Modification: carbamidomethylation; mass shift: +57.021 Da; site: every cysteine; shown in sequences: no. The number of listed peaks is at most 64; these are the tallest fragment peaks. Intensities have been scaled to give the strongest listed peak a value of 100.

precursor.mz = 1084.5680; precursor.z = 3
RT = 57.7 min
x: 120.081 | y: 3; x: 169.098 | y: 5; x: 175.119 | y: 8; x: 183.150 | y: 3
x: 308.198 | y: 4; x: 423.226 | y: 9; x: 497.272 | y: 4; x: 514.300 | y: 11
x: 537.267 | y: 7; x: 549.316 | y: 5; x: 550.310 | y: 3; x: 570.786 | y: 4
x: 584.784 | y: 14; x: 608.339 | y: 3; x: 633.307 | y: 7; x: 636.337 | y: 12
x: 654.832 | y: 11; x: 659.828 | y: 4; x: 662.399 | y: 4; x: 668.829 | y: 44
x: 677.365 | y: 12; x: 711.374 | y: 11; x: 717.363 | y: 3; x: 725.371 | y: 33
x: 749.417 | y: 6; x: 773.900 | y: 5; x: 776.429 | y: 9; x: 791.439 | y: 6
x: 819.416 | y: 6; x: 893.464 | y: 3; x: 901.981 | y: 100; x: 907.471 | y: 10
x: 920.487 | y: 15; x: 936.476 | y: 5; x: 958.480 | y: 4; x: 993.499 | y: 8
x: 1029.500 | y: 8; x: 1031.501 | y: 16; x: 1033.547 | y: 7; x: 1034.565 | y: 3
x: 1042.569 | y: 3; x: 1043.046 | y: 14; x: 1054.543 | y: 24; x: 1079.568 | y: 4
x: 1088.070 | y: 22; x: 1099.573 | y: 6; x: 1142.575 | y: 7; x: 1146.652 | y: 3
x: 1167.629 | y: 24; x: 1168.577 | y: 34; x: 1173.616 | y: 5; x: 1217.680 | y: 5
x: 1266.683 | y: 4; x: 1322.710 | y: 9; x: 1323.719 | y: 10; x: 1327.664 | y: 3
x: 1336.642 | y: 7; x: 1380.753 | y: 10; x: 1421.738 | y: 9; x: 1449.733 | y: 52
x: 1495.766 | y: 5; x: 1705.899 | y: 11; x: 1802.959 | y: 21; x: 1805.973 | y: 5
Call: MGFEVVRPDHPALPPLDNVIFMVYPLER
Posterior probability: 99%
Modifications: none
Molecular formula: C151H231N37O39S2
Matched intensity: 72%
Taxon: Homo sapiens
Stretches of unproven order: M1-R7, P8-D9, P15-L16, P25-E27
Fragment assignments: 120.08: immonium F, 169.10: int(PA), 175.12: y1, 308.20: int(LPP), 423.23: int(PPLD), 497.27: y4-NH3, 514.30: y4, 537.27: int(PPLDN), 584.78: b10++, 633.31: b11++, 636.34: int(PPLDNV), 659.83: b12-H2O++, 668.83: b12++, 677.37: y5, 725.37: b13++, 773.90: b14++, 776.43: y6, 819.42: b7, 893.46: y15-NH3++, 901.98: y15++, 907.47: y7, 936.48: b17++, 993.50: b18++, 1031.50: b9, 1042.57: y18++, 1043.05: b19++, 1054.54: y8, 1099.57: b20++, 1167.63: y9, 1266.68: y10, 1336.64: b12, 1380.75: y11, 1421.74: a13, 1449.73: b13, 1495.77: y12, 1705.90: y14, 1802.96: y15

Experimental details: The specimen is from Homo sapiens. Which fragmentation method? HCD.